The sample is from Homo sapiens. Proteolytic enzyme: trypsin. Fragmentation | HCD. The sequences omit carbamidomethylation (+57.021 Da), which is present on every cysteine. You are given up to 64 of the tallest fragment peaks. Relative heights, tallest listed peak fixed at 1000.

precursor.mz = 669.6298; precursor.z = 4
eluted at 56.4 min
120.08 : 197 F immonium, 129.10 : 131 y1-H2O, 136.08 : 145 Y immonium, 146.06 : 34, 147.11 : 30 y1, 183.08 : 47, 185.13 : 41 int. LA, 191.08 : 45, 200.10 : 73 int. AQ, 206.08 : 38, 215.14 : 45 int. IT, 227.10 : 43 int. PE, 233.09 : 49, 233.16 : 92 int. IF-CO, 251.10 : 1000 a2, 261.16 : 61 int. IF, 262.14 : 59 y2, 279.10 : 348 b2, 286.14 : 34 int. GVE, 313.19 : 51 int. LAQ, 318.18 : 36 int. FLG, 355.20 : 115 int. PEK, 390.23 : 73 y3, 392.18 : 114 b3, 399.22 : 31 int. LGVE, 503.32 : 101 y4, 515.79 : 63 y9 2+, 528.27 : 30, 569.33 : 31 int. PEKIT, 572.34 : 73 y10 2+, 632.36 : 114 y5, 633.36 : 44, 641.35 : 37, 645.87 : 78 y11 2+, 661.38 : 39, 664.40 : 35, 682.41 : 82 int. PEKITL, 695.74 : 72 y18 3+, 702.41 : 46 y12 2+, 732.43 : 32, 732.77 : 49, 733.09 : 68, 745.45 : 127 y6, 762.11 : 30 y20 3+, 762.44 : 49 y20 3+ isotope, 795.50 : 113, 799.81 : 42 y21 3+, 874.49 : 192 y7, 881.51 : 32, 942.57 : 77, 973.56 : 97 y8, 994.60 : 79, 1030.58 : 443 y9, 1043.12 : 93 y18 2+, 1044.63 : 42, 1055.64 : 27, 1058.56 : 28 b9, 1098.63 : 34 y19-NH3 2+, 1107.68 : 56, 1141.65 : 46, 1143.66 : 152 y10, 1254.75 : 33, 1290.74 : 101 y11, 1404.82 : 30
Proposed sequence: DYLAQPEKITLIFLGVELEIKDK
Probability: 0.99
Molecular formula: C125H203N27O37
Monoisotopic mass: 2674.4833 Da
Precursor error: +2.5 ppm
Intensity explained: 81%
From protein: NAD-capped RNA hydrolase NUDT12 (NUDT12, Q9BQG2)
Location: 186-208
Organism: Homo sapiens
Neutral mass: 2674.490 Da
Order not fixed by the main ion series: D1-Y2, A4-Q5, P6-I9, T10-L11